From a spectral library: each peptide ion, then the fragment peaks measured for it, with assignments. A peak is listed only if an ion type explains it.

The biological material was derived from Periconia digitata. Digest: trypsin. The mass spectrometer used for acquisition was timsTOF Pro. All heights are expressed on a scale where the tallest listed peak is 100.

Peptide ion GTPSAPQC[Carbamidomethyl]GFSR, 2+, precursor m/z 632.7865
[1106.5010,100] [y10]
[851.3750,44] [y7]
[922.4150,11] [y8]
[1009.4530,8] [y9]
[1088.4900,5] [y10-H2O]
[1190.5300,3] [y11-NH3]
[754.3330,3] [y6]
[396.1820,3] [b5-H2O]
[461.7090,3] [y8 2+]
[626.2600,2] [y5]
[833.3650,1] [y7-H2O]
[737.3170,1] [y6-NH3]
P(correct): 0.99

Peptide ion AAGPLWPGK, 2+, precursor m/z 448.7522
[754.4190,100] [y7]
[825.4470,54] [y8]
[301.1840,52] [y3]
[487.2590,42] [y4]
[697.3990,28] [y6]
[600.3470,23] [y5]
[349.2030,18] [y6 2+]
[454.2410,11] [internal GPLW]
[377.7120,9] [y7 2+]
P(correct): 0.99

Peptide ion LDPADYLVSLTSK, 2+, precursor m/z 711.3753
[1193.6300,100] [y11]
[1025.5420,9] [y9]
[747.4570,8] [y7]
[910.5140,8] [y8]
[634.3710,7] [y6]
[1308.6580,6] [y12]
[1096.5800,5] [y10]
[535.3020,4] [y5]
[447.1830,3] [internal PADY]
[560.2680,2] [internal PADYL]
[659.3300,1] [internal PADYLV]
[284.1230,1] [internal DPA]
[675.2900,1] [b6]
P(correct): 0.99